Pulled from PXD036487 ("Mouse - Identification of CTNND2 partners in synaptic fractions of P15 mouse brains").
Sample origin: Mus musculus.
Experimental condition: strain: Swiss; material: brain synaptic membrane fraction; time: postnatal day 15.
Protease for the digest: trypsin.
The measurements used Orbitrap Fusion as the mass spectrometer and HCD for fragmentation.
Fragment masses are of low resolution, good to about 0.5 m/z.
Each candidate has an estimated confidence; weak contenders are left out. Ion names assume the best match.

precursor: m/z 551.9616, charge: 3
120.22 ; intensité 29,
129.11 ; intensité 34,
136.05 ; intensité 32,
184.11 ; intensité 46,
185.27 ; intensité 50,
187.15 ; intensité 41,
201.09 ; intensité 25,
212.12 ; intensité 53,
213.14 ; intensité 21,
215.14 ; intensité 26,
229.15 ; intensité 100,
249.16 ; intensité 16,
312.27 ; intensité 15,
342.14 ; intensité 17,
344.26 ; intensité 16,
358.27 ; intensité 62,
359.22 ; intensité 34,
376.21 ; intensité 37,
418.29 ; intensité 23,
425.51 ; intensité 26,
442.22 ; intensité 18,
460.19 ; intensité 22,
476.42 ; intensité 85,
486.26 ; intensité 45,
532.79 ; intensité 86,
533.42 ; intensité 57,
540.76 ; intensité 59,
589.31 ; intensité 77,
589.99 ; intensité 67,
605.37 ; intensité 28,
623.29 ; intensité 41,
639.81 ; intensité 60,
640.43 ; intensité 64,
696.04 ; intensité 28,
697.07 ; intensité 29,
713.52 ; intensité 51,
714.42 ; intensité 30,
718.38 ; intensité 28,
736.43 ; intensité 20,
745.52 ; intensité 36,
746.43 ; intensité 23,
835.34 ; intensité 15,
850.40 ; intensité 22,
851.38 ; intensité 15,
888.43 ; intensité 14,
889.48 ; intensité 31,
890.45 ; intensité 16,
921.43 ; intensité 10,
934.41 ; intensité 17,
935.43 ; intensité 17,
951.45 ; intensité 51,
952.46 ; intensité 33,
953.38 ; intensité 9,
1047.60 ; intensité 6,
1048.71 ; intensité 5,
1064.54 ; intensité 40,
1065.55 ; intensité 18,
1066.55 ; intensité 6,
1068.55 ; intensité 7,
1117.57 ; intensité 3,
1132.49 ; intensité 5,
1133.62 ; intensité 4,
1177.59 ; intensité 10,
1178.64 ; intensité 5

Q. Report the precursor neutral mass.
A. 1652.863 Da, found by subtracting 1.00728 from the m/z and multiplying the difference by 3.

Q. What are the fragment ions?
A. 358.27 -> y3; 215.14 -> y4(2+); 486.26 -> y5; 623.29 -> y6; 312.27 -> y6(2+); 736.43 -> y7; 850.40 -> y8; 425.51 -> y8(2+); 951.45 -> y9; 476.42 -> y9(2+); 1064.54 -> y10; 532.79 -> y10(2+); 1177.59 -> y11; 589.31 -> y11(2+); 639.81 -> y12(2+); 713.52 -> y13(2+); 229.15 -> b2; 376.21 -> b3; 129.11 -> y1-H2O; 934.41 -> y9-NH3; 1047.60 -> y10-NH3; 745.52 -> b14-H2O(2+); 201.09 -> a2; 460.19 -> b4-NH3 or b8(2+); 851.38 -> y8 isotope; 952.46 -> y9 isotope; 1048.71 -> y10-NH3 isotope; 1065.55 -> y10 isotope; 1178.64 -> y11 isotope

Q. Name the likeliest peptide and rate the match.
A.
  NNFTLLTNLHGAPNK - 0.99

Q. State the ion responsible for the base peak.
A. That's b2 at m/z 229.15, in other words the first 2 residues (NN), charge 1+.

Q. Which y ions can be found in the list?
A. y3, y4, y5, y6, y7, y8, y9, y10, y11, y12 and y13.

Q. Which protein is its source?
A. Phosphodiesterase (Pde4b, B1AWC9), residues 181 to 195.